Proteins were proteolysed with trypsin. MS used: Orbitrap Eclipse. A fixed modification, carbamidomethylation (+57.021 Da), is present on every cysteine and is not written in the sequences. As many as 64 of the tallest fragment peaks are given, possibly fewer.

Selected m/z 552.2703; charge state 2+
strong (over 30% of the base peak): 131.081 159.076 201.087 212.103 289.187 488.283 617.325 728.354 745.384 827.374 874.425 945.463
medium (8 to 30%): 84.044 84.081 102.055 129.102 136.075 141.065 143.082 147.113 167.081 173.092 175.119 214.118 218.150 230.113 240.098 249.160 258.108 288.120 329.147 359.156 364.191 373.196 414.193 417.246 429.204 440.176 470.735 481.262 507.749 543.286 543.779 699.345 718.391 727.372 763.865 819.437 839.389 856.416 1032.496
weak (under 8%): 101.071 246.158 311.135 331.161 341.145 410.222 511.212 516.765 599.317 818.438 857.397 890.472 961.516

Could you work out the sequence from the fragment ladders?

The neutral mass of the precursor (m/z 552.2703, 2+) is 1102.526 Da.

The y ladder begins at 19.018 (water plus a proton) and is read from the C-terminus:
y1 147.113: +128.095 = K
y2 218.150: +71.037 = A
y3 289.187: +71.037 = A
y4 417.246: +128.059 = Q
y5 488.283: +71.037 = A
y6 617.325: +129.042 = E
y7 745.384: +128.059 = Q
y8 874.425: +129.041 = E
y9 945.463: +71.038 = A
y10 1032.496: +87.033 = S
Gap between the last y ion and the whole peptide (MH+): 71.04 = A

b-ion ladder, read starting at the N-terminus, from a single proton (1.007):
b2 159.076: +158.069 = tentatively A + S, or G + T, order unknown
b3 230.113: +71.037 = A
b4 359.156: +129.043 = E

The assignment is ASAEQEAQAAK, and calculation gives its mass as 1102.525 Da.

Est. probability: 0.99
Fragment matches: y7 at 745.384; y8 at 874.425; y6 at 617.325; b3-H2O at 212.103; y9 at 945.463; y5 at 488.283; y7-NH3 at 728.354; a2 at 131.081; b2 at 159.076; int(AE) at 201.087; y3 at 289.187; y1-H2O at 129.102; y1 at 147.113; y8-H2O at 856.416; Imm-K-NH3 at 84.081; y4 at 417.246; y2 at 218.150; int(AE-CO) at 173.092; y7-H2O at 727.372; int(EQ-H2O) at 240.098; int(AEQ) at 329.147; int(SAE) at 288.120; Imm-E at 102.055; y7-H2O++ at 364.191; y10 at 1032.496; Imm-E-H2O at 84.044; b2-H2O at 141.065; int(AA) at 143.082; b3 at 230.113; int(EQ) at 258.108; y8-NH3++ at 429.204; y7++ at 373.196; b4 at 359.156; y10-H2O++ at 507.749; y8-NH3 at 857.397; Imm-Q at 101.071; b4-H2O at 341.145; a4 at 331.161; y6-H2O at 599.317; int(AEQ-H2O) at 311.135